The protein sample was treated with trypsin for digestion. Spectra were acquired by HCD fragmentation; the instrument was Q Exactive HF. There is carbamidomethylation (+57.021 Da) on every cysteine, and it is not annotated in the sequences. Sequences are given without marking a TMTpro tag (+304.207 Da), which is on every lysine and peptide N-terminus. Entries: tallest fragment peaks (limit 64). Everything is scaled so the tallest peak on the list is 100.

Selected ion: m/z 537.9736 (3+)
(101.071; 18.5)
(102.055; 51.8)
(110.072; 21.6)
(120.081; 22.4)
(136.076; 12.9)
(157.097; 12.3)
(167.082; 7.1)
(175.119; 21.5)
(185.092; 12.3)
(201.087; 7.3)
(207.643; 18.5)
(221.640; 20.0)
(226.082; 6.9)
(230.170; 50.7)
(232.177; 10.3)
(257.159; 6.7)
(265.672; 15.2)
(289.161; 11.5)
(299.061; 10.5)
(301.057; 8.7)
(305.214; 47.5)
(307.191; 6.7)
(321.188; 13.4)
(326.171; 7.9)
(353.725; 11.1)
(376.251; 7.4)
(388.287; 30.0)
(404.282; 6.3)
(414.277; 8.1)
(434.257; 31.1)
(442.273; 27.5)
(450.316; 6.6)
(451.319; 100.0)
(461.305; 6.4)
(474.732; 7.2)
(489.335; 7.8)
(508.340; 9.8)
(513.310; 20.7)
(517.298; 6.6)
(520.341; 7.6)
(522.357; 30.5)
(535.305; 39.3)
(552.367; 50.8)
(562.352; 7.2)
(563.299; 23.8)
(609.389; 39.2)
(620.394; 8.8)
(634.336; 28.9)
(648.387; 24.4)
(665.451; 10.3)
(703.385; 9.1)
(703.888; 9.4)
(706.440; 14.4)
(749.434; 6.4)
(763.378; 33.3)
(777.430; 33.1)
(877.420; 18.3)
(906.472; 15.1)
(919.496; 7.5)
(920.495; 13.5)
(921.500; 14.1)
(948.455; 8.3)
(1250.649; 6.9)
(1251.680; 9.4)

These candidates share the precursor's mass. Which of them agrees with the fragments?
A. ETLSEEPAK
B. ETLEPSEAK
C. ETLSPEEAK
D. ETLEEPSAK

The answer is D. A count of matched b and y ions gives 5 for A, 6 for B, 5 for C and 10 for D.

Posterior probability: 99%
Fragment matches: 102.055 immonium E, 305.214 cleaved tag, 353.725 y4^2+, 434.257 b1, 451.319 y1, 517.298 b2-18, 522.357 y2, 535.305 b2, 609.389 y3, 620.394 a3, 648.387 b3, 706.440 y4, 749.434 a4, 777.430 b4, 906.472 b5